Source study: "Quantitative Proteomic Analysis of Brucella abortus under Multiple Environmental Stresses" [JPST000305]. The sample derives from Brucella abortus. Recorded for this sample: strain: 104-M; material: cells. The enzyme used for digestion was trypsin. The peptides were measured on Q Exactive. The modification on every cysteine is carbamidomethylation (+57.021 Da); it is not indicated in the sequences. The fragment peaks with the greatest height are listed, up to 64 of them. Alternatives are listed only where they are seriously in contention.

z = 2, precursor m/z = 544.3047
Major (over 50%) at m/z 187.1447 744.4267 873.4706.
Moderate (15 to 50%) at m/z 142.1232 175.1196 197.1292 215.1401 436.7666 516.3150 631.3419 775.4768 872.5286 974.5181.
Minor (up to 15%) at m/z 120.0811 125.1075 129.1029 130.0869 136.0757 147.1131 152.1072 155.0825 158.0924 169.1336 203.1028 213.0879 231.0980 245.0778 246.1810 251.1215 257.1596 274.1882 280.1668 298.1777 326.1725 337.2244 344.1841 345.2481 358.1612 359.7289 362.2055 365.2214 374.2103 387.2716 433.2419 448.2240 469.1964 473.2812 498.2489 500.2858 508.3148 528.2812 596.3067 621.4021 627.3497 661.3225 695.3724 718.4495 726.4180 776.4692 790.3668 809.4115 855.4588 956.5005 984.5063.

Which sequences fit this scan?
LTELDELVR (near certain, 99%)

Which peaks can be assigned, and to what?
158.0924 y1-NH3, 175.1196 y1, 187.1447 a2, 197.1292 b2-H2O, 203.1028 internal-TE-CO, 213.0879 internal-TE-H2O, 215.1401 b2, 231.0980 internal-TE, 245.0778 internal-DE, 257.1596 y2-NH3, 274.1882 y2, 326.1725 b3-H2O, 344.1841 b3, 358.1612 internal-ELD, 387.2716 y3, 516.3150 y4, 631.3419 y5, 726.4180 y6-H2O, 744.4267 y6, 855.4588 y7-H2O, 873.4706 y7, 956.5005 y8-H2O, 974.5181 y8
Probably co-isolated: TLPGPLYVVK (2+, m/z 543.83): 147.1131 y1, 246.1810 y2, 345.2481 y3, 508.3148 y4, 621.4021 y5, 718.4495 y6, 775.4768 y7, 872.5286 y8